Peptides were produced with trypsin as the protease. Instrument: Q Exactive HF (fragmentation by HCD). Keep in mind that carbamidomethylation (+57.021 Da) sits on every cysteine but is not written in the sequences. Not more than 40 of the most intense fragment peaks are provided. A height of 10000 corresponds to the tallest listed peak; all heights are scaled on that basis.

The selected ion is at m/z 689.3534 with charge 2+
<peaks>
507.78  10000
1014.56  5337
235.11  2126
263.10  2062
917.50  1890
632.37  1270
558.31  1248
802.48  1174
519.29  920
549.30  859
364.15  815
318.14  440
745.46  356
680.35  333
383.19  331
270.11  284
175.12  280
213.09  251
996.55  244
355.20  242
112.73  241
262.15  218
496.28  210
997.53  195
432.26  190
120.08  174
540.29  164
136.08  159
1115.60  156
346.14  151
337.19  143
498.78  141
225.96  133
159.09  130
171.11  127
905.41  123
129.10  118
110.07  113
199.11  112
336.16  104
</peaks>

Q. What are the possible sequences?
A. DFTPN[+0.9840]GIISAVSR (high)

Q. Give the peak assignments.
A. 175.12 -> y1, 262.15 -> y2, 432.26 -> y4, 519.29 -> y5, 632.37 -> y6, 745.46 -> y7, 802.48 -> y8, 917.50 -> y9, 1014.56 -> y10, 507.78 -> y10 2+, 1115.60 -> y11, 558.31 -> y11 2+, 263.10 -> b2, 364.15 -> b3, 996.55 -> y10-H2O, 997.53 -> y10-NH3, 498.78 -> y10-H2O 2+, 549.30 -> y11-H2O 2+, 346.14 -> b3-H2O, 235.11 -> a2, 336.16 -> a3, 680.35 -> precursor-H2O 2+, 171.11 -> internal GI, 199.11 -> internal TP, 213.09 -> internal PN[+0.9840], 270.11 -> internal PN[+0.9840]G, 383.19 -> internal PN[+0.9840]GI, 496.28 -> internal PN[+0.9840]GII, 120.08 -> imm F

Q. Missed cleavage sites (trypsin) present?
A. No missed cleavages.